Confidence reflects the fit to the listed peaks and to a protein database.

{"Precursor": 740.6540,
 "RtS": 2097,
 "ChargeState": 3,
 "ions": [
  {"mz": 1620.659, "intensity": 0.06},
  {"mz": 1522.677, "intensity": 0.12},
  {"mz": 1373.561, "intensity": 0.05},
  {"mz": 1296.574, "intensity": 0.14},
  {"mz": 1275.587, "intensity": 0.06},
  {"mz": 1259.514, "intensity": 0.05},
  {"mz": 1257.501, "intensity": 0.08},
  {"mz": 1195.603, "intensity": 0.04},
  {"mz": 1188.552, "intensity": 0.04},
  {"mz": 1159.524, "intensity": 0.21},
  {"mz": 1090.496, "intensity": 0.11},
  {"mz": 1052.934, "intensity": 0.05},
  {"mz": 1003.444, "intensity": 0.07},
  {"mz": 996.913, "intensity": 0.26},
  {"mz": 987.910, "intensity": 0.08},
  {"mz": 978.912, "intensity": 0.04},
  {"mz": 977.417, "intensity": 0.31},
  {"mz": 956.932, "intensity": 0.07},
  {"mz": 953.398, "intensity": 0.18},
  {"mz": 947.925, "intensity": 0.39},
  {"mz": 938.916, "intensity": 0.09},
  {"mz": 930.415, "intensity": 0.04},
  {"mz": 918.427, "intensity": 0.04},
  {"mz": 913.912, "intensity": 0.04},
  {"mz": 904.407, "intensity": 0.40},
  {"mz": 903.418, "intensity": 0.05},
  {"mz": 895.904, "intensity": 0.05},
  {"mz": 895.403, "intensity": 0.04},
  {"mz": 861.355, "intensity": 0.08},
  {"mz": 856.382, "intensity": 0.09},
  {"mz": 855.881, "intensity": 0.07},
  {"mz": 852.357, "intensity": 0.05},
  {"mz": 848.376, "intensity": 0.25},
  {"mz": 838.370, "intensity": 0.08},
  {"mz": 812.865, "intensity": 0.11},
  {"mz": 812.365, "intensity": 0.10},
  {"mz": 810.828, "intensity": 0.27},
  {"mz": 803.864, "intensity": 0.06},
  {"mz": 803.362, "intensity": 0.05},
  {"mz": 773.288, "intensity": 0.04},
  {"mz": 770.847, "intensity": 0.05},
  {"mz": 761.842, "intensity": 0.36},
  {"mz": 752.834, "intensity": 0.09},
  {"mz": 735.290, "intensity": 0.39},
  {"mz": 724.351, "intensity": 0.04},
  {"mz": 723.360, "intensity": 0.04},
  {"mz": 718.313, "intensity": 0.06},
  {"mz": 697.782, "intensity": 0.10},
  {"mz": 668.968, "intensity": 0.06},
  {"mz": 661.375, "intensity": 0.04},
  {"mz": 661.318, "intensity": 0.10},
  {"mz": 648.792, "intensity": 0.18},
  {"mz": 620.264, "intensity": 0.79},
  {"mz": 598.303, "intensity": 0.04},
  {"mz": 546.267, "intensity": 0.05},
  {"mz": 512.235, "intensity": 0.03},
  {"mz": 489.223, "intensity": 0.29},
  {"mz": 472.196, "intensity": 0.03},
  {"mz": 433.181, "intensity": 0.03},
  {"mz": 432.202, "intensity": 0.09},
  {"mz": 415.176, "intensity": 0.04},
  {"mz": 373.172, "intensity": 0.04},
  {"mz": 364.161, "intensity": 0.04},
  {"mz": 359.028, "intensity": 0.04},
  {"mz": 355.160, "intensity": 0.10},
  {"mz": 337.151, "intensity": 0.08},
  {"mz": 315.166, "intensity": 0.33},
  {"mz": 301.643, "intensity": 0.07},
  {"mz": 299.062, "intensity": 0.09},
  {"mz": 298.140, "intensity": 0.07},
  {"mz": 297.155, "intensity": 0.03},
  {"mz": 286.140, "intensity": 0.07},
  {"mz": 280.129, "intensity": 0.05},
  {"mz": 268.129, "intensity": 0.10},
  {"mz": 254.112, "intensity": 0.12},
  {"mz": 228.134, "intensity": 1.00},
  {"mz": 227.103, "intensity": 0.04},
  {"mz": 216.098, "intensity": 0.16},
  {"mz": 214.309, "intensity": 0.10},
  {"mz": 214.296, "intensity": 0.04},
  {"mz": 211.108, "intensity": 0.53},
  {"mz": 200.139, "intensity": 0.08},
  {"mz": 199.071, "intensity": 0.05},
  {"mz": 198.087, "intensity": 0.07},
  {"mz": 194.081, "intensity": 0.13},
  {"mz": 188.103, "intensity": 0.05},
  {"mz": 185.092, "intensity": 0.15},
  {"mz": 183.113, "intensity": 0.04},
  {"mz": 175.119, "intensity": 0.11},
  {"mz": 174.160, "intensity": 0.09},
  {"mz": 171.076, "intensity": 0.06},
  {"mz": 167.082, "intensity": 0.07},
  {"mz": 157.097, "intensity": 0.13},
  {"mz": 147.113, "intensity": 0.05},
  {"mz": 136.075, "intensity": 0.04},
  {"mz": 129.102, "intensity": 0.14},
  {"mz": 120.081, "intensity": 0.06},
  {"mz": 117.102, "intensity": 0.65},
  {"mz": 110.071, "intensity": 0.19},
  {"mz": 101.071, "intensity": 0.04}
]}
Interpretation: VQSPSTPEHS[+79.9663]IEIDMGPC[+57.0215]R
Reliability: secure
PTMs: phosphorylation on S10 and carbamidomethylation on C18; Chemical formula: C88H143N26O35PS2; Cleavages seen: 14 of 18; Neutral mass: 2218.940 Da
Annotated peaks:
- 175.119: y_1+
- 432.202: y_3+
- 489.223: y_4+
- 620.264: y_5+
- 735.290: y_6+
- 848.376: y_7+
- 977.417: y_8+
- 1090.496: y_9+
- 1257.501: y_10+
- 697.782: y_11++
- 1620.659: y_13+
- 810.828: y_13++
- 861.355: y_14++
- 953.398: y_16++
- 996.913: y_17++
- 228.134: b_2+
- 315.166: b_3+
- 415.176: y_3-NH3+
- 472.196: y_4-NH3+
- 1159.524: y_10-H3PO4+
- 1296.574: y_11-H3PO4+
- 648.792: y_11-H3PO4++
- 1522.677: y_13-H3PO4+
- 761.842: y_13-H3PO4++
- 812.365: y_14-H3PO4++
- 852.357: y_14-H2O++
- 855.881: y_15-H3PO4++
- 904.407: y_16-H3PO4++
- 947.925: y_17-H3PO4++
- 987.910: y_17-H2O++
- 211.108: b_2-NH3+
- 297.155: b_3-H2O+
- 298.140: b_3-NH3+
- 200.139: a_2+
- 157.097: internal-SP-CO
- 167.082: internal-SP-H2O
- 185.092: internal-SP
- 188.103: internal-QS-CO
- 198.087: internal-QS-H2O
- 216.098: internal-QS
- 227.103: internal-PE
- 268.129: internal-PST-H2O
- 286.140: internal-PST
- 364.161: internal-PEH
- 373.172: internal-SPST
- 512.235: internal-PSTPE
- 773.288: internal-PEHS[+79.9663]IE
- 101.071: immonium Q
- 110.071: immonium H
- 812.865: y_14-H3PO4++ isotope
- 856.382: y_15-H3PO4++ isotope

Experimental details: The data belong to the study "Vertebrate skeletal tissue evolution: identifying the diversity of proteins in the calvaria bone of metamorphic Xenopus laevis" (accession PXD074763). In terms of species, the sample is from Xenopus laevis. Sample details: material: calvaria bone (frontoparietal); time: stage NF60 (metamorphic tadpole). Proteins were proteolysed with trypsin. Fragmentation was carried out by HCD, with Q Exactive HF-X as the instrument.